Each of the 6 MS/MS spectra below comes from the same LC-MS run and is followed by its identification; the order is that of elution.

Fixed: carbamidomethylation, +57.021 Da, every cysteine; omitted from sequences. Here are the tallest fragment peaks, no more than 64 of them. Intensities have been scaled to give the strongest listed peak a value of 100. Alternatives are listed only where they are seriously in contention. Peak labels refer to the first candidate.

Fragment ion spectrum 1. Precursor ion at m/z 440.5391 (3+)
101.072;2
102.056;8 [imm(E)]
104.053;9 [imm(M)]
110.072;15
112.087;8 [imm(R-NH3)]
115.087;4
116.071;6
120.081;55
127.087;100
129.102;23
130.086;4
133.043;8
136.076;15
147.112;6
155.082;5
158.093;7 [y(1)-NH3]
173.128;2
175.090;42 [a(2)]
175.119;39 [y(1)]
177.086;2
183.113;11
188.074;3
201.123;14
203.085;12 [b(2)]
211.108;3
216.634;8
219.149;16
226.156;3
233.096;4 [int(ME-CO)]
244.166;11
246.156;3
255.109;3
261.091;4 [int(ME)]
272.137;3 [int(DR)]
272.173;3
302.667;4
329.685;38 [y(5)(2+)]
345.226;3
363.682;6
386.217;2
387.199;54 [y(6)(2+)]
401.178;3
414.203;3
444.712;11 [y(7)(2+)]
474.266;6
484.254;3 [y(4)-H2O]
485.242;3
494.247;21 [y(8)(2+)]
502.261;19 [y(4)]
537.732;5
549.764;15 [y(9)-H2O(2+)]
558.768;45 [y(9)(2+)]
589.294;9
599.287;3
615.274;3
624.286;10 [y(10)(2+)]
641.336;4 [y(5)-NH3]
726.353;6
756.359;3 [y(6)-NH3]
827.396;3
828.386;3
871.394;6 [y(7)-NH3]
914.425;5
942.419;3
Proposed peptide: AMEVDDRPTER isolated at M+1
Conf.: very high
Modifications: none
Formula: C52H87N17O21S

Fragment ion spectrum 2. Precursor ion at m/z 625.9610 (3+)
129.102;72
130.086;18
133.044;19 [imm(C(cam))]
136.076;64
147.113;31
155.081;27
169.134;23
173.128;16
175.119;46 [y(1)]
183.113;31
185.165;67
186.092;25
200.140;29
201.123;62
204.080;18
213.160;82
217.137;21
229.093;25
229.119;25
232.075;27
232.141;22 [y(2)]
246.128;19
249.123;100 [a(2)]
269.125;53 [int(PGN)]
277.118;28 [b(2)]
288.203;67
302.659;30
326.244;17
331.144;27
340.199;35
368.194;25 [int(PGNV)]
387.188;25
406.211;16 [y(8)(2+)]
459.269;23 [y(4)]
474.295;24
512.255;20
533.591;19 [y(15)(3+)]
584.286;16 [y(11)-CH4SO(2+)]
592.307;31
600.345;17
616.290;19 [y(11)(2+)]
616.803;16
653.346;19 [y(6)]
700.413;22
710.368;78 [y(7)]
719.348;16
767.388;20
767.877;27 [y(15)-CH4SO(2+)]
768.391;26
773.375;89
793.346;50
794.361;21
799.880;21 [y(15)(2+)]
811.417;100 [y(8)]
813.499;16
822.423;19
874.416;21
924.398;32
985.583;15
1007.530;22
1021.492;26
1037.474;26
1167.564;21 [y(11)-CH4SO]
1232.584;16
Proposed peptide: FEPGNVCM(+15.99)ITGGHNLGR isolated at M+1
Conf.: very high
Modifications: oxidation on M8
Formula: C78H123N25O25S2

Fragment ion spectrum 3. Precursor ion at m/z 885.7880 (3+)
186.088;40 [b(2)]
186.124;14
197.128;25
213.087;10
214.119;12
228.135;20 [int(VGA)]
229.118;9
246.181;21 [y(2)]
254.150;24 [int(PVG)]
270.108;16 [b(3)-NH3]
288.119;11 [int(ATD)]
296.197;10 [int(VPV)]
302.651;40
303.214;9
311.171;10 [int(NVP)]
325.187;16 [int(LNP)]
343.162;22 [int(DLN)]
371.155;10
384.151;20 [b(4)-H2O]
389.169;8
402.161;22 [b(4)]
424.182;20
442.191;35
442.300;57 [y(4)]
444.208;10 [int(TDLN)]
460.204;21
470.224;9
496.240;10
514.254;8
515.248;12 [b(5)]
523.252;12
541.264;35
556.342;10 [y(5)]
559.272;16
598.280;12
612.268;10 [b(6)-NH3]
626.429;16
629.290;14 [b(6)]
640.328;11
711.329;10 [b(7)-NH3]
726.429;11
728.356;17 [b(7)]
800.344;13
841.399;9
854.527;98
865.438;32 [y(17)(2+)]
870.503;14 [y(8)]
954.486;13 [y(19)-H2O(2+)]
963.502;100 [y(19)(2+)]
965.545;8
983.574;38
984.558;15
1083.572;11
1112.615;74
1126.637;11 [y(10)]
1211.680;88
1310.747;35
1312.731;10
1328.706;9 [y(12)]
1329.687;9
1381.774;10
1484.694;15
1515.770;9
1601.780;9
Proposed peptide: NATDLNVPVGASGESDQKNSLNPVVK isolated at M+2
Conf.: high
Modifications: none
Formula: C111H185N33O42

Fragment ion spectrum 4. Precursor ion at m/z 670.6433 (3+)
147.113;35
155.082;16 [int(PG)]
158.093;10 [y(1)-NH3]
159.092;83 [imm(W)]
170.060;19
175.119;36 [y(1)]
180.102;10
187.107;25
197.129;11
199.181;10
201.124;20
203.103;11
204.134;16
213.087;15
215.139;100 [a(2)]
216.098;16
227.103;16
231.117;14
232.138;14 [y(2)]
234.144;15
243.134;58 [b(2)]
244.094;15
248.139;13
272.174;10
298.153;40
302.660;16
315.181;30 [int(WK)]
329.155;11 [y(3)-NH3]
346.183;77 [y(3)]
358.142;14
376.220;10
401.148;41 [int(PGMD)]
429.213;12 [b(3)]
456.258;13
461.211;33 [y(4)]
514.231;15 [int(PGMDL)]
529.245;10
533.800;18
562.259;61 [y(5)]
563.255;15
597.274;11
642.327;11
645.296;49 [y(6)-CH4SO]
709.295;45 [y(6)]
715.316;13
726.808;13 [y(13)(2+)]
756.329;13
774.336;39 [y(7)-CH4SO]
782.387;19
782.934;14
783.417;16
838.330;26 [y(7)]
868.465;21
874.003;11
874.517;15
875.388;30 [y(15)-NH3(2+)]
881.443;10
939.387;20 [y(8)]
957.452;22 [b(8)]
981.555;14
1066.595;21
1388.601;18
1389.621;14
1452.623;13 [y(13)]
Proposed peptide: IEWKPGMDLTEM(+15.99)TDNGR isolated at M+1
Conf.: very high
Modifications: oxidation on M12
Formula: C84H133N23O30S2

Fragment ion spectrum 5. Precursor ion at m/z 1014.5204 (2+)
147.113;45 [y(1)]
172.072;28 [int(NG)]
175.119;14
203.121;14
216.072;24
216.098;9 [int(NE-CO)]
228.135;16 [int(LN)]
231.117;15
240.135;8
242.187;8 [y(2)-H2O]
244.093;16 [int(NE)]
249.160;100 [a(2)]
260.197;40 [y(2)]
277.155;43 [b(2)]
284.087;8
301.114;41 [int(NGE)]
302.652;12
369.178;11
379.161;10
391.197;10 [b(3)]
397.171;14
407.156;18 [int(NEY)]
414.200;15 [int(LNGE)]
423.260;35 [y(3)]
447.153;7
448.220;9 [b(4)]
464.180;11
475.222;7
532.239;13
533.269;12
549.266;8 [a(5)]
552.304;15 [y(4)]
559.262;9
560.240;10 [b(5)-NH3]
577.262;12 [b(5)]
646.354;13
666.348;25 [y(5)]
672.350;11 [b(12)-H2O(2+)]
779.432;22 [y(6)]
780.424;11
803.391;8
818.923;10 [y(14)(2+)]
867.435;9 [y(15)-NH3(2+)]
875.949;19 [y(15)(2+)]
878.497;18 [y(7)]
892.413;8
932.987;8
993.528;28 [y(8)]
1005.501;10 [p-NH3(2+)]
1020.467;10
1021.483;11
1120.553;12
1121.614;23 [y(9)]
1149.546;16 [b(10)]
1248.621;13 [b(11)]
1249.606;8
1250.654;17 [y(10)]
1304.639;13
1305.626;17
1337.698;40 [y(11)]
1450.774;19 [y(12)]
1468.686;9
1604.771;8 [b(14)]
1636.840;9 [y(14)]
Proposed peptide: YLNGELSEKDVLNEYLK isolated at M+1
Conf.: very high
Modifications: none
Formula: C91H143N21O31

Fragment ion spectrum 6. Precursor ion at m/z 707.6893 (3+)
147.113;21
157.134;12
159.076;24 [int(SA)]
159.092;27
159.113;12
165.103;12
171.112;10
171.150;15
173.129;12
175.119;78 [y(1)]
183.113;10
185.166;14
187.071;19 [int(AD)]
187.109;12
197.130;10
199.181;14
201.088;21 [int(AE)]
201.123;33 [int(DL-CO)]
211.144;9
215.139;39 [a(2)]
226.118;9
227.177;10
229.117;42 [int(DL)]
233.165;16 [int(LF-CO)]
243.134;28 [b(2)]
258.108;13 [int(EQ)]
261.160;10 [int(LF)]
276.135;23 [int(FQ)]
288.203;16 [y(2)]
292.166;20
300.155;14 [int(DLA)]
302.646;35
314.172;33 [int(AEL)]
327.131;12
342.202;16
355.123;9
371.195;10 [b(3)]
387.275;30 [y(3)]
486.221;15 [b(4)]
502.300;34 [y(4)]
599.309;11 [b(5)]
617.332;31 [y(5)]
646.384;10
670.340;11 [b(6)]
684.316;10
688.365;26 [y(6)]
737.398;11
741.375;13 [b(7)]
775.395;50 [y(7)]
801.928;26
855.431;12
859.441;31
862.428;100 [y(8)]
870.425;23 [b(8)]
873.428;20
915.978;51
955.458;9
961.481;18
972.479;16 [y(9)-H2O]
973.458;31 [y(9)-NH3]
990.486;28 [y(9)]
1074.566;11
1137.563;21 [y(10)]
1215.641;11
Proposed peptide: LEQDLAAELFQSSADDVLR isolated at M+1
Conf.: very high
Modifications: none
Formula: C91H146N24O34

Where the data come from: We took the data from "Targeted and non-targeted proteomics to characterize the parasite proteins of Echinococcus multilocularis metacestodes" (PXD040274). Sample from Echinococcus multilocularis. The study characterises the proteome of in vitro grown Echinococcus multilocularis metacestodes, comparing vesicle tissue, vesicle fluid and conditioned culture medium, plus vesicle fluid from infected mice, and uses targeted proteomics to follow uptake of HA-tagged antigen B subunits. Conditions of this sample: material: metacestode vesicle tissue; method: nanoLC C18, Q Exactive, data-dependent label-free. Proteins were proteolysed with trypsin. Acquired with HCD fragmentation.